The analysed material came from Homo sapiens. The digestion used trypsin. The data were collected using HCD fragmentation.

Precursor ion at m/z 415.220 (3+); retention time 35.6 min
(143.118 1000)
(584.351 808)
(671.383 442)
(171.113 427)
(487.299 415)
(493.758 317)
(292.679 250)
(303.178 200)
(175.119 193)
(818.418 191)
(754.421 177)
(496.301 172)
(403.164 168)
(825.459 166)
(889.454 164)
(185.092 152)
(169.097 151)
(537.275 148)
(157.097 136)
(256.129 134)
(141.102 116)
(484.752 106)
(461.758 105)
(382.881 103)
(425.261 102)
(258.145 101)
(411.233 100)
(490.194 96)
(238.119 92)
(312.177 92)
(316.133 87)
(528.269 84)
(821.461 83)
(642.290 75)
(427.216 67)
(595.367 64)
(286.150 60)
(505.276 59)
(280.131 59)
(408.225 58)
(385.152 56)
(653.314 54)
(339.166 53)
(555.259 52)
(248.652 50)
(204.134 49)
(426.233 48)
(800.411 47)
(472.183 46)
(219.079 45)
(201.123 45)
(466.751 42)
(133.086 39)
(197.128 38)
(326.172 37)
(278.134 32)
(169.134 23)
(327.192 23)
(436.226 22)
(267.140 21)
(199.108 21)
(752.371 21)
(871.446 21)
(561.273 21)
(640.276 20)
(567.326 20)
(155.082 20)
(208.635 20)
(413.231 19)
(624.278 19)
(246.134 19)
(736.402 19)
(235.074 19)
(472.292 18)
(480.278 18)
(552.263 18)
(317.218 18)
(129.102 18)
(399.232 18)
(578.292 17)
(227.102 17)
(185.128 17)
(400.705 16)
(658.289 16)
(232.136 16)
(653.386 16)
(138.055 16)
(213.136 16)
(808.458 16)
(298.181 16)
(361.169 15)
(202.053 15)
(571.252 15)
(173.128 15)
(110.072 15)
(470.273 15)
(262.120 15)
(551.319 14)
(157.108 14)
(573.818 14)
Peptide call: GLSPAM(ox)SPALQR
How sure: very high
Bond coverage: 10 of 11
Neutral mass: 1242.638 Da
Order not shown by the fragments: G1-L2
Fragment assignments: 141.102 internal PA-CO, 143.118 a2, 157.097 internal SP-CO, 157.108 y1-H2O, 169.097 internal PA, 171.113 b2, 173.128 internal LS-CO, 175.119 y1, 185.092 internal SP, 185.128 internal AL, 201.123 internal LS, 208.635 y3^2+, 219.079 internal AM(ox), 235.074 internal M(ox)S, 238.119 internal SPA-H2O, 256.129 internal SPA, 258.145 b3, 286.150 y2-NH3, 292.679 y5^2+, 303.178 y2, 316.133 internal PAM(ox), 327.192 y6-H2O^2+, 399.232 y3-NH3, 400.705 y7-H2O^2+, 403.164 internal SPAM(ox), 408.225 b5-H2O, 426.233 b5, 436.226 y8-H2O^2+, 461.758 y9-CH4SO^2+, 470.273 y4-NH3, 484.752 y9-H2O^2+, 487.299 y4, 493.758 y9^2+, 505.276 y10-CH4SO^2+, 528.269 y10-H2O^2+, 537.275 y10^2+, 555.259 b6-H2O, 567.326 y5-NH3, 571.252 internal PAM(ox)SPA, 584.351 y5, 642.290 b7-H2O, 671.383 y6, 754.421 y7-CH4SO, 800.411 y7-H2O, 818.418 y7, 825.459 y8-CH4SO, 871.446 y8-H2O, 889.454 y8